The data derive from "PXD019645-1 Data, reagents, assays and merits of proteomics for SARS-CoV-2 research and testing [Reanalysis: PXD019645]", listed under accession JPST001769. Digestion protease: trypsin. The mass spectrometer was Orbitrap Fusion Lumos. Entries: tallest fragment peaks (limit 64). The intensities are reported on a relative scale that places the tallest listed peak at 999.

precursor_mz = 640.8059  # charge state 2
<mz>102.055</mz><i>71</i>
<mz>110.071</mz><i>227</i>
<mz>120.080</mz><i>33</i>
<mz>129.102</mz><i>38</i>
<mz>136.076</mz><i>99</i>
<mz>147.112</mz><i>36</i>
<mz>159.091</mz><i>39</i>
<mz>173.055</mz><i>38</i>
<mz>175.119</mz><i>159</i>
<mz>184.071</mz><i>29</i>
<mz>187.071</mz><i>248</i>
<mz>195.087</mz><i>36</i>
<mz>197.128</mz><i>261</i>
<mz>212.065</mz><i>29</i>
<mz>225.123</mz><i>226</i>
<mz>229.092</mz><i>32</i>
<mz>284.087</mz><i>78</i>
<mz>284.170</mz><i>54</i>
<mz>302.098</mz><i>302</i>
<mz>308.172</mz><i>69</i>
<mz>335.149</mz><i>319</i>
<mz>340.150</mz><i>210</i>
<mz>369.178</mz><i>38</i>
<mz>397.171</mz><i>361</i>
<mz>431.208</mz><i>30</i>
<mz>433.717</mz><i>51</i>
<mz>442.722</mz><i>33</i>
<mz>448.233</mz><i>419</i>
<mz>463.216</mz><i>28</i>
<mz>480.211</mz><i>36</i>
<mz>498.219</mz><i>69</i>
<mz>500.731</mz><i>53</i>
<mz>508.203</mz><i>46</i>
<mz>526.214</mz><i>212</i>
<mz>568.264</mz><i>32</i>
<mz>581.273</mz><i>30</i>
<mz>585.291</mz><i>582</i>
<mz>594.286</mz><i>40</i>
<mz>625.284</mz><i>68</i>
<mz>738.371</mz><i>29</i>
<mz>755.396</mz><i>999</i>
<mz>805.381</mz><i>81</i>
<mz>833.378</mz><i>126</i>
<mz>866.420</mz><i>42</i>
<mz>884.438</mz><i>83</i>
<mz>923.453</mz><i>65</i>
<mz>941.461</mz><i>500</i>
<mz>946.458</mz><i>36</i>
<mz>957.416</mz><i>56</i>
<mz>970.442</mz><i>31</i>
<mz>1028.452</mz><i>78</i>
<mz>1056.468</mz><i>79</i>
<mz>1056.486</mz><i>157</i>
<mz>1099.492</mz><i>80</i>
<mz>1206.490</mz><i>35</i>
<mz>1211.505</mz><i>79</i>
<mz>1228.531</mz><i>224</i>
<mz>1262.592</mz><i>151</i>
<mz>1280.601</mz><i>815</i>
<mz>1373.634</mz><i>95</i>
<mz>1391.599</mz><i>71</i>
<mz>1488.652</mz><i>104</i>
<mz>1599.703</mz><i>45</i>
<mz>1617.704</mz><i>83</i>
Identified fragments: {"102.055": "imm. E", "110.071": "imm. H", "173.055": "int. DG", "175.119": "y1", "187.071": "int. GE", "195.087": "int. GH", "197.128": "a2", "225.123": "b2", "284.087": "int. DGE-H2O", "302.098": "int. DGE", "308.172": "int. LGH", "335.149": "y2", "340.150": "b3", "369.178": "a4", "397.171": "b4", "431.208": "y3-NH3", "433.717": "y7-H2O^2+", "442.722": "y7^2+", "448.233": "y3", "498.219": "a5", "508.203": "b5-H2O", "526.214": "b5", "568.264": "y4-NH3", "585.291": "y4", "625.284": "y5-NH3", "738.371": "y6-NH3", "755.396": "y6", "805.381": "a8", "833.378": "b8", "884.438": "y7", "923.453": "y8-H2O", "941.461": "y8", "946.458": "b9", "1056.486": "y9", "1280.601": "p"}
Putative peptide: (pyro)-QLDGELGHLC(cam)R (0.99)
PTMs: cyclisation to pyroglutamate on the N-terminus and carbamidomethylation on C10; Chemical formula: C53H85N17O18S; Error: -0.5 ppm; Explained intensity: 79%; Cleavages seen: 8 of 10; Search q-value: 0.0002; Precursor neutral mass: 1279.597 Da; Residues the ladder does not order: Q1-L2, L6-G7